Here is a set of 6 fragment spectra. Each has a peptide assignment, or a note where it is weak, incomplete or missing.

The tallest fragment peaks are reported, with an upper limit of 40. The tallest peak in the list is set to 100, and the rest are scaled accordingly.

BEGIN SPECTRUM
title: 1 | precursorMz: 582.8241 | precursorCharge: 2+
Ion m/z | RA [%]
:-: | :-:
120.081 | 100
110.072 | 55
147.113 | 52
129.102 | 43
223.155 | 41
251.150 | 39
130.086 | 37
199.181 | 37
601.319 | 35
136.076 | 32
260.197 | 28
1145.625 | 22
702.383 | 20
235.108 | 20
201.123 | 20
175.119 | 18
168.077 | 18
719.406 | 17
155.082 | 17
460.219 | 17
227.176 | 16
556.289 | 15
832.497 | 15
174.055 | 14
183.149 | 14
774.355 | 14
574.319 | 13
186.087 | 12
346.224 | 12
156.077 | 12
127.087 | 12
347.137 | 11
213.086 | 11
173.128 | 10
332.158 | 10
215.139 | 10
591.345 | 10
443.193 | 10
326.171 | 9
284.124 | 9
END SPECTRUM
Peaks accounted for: 120.08 -> F immonium, 129.10 -> y1-H2O, 130.09 -> y1-NH3, 147.11 -> y1, 168.08 -> b2-H2O, 186.09 -> b2, 260.20 -> y2, 460.22 -> int. LQW[+31.9898], 556.29 -> b5-H2O, 574.32 -> precursor-NH3^2+, 591.35 -> y4, 702.38 -> y5-NH3, 719.41 -> y5, 774.36 -> b6-H2O, 832.50 -> y6
Hits:
1) QGFLQW[+31.9898]ILK, 0.90
Theoretical neutral mass: 1163.6339 Da | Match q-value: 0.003

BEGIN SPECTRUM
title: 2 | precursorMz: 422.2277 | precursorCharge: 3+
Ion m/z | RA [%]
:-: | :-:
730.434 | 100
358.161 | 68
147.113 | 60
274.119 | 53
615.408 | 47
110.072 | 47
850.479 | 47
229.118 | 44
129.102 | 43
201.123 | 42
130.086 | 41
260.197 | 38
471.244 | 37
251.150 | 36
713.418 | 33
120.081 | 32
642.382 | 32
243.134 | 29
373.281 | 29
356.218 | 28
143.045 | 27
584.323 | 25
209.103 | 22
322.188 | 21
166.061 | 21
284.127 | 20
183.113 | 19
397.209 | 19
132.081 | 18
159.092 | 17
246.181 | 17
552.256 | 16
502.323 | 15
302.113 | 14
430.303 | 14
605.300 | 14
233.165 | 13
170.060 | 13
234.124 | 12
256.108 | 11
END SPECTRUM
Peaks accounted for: 110.07 -> H immonium, 129.10 -> y1-H2O, 130.09 -> y1-NH3, 147.11 -> y1, 159.09 -> W immonium, 246.18 -> y2, 274.12 -> a2, 302.11 -> b2, 322.19 -> int. IHA, 397.21 -> int. PDAL, 430.30 -> y4, 552.26 -> b4, 642.38 -> y6, 713.42 -> y7, 850.48 -> y8
Hits:
1) N[+0.9840]WIHAPDALVK, 0.95
Theoretical neutral mass: 1263.6612 Da | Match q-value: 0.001

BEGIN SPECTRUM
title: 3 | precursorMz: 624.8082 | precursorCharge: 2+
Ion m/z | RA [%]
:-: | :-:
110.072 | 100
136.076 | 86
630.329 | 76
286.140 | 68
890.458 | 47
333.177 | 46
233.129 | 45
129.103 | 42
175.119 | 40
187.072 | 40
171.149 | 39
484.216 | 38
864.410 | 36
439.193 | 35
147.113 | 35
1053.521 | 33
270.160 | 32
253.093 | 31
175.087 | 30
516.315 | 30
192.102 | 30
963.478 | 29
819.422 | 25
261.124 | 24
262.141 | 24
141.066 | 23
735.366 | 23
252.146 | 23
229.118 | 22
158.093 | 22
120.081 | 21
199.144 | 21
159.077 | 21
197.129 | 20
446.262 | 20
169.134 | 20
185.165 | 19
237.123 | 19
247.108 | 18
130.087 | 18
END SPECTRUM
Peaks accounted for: 129.10 -> y1-H2O, 130.09 -> y1-NH3, 147.11 -> y1, 159.08 -> a2, 187.07 -> b2, 262.14 -> y2, 286.14 -> b3, 333.18 -> y3, 446.26 -> y4, 630.33 -> y5-H2O, 735.37 -> y6, 864.41 -> y7, 963.48 -> y8
Hits:
1) ADVVESW[+15.9949]IADK, 0.75

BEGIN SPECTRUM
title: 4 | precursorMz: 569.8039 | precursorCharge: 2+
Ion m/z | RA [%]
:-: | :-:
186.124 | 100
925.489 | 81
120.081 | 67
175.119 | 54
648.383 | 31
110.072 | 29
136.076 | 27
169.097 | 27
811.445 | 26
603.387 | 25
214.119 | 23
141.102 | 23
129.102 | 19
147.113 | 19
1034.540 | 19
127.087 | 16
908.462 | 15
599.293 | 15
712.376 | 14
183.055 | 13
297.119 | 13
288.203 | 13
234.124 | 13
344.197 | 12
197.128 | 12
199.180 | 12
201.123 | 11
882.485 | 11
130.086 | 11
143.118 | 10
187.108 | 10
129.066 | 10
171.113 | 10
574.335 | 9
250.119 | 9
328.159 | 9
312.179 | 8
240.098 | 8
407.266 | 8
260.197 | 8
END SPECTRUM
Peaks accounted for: 136.08 -> Y immonium, 175.12 -> y1, 186.12 -> a2, 214.12 -> b2, 288.20 -> y2, 328.16 -> b3, 574.34 -> y4-NH3, 648.38 -> y5, 811.45 -> y6, 908.46 -> y7-NH3, 925.49 -> y7
Hits:
1) NVNYGW[+3.9949]LIR, 0.85
Theoretical neutral mass: 1137.5931 Da | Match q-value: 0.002

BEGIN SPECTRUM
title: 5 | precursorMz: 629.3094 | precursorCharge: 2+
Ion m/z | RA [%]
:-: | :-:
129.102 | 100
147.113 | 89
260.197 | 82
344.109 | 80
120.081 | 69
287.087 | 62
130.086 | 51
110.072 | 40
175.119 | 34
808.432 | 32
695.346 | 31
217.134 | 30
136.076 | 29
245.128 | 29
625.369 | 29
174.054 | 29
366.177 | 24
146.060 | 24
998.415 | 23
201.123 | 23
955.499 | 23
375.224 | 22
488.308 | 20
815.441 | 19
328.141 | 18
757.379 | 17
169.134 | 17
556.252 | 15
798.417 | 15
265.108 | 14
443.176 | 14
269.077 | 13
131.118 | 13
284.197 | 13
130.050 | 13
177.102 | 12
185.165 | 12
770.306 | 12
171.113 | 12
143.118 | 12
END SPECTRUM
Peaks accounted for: 110.07 -> H immonium, 129.10 -> y1-H2O, 130.09 -> y1-NH3, 147.11 -> y1, 260.20 -> y2, 366.18 -> int. HID, 375.22 -> y3, 488.31 -> y4, 556.25 -> b9^2+, 625.37 -> y5, 770.31 -> b6, 998.42 -> b8
Hits:
1) EEGVW[+31.9898]HIDLK, 0.85
Theoretical neutral mass: 1256.6037 Da | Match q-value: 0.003

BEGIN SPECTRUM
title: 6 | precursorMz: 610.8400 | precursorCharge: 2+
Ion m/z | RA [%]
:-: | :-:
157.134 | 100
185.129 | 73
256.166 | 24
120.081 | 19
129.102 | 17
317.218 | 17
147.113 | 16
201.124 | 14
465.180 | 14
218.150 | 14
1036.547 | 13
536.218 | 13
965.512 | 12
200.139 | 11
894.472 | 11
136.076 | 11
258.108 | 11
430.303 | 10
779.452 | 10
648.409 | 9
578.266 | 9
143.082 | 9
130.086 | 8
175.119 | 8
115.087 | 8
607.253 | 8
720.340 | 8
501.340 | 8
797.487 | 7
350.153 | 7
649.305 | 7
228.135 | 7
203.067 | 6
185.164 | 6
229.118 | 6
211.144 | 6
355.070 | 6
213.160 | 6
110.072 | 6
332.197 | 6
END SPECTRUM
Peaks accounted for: 115.09 -> int. AA-CO, 120.08 -> F immonium, 129.10 -> y1-H2O, 130.09 -> y1-NH3, 143.08 -> int. AA, 147.11 -> y1, 157.13 -> a2, 185.13 -> b2, 185.16 -> int. LV-CO, 200.14 -> y2-H2O, 201.12 -> y2-NH3, 213.16 -> int. LV, 218.15 -> y2, 256.17 -> b3, 258.11 -> int. AAD, 317.22 -> y3, 332.20 -> int. FAL, 350.15 -> int. MFA, 430.30 -> y4, 465.18 -> int. ADMF, 501.34 -> y5, 648.41 -> y6, 720.34 -> b7, 779.45 -> y7, 894.47 -> y8, 965.51 -> y9, 1036.55 -> y10
Hits:
1) ALAADMFALVAK, 0.99
Theoretical neutral mass: 1219.6635 Da | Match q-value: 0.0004

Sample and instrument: The study covers Spodoptera frugiperda and Trichoplusia ni. Proteolytic enzyme: trypsin. The software merged each recognised isotope cluster into one peak at charge 1.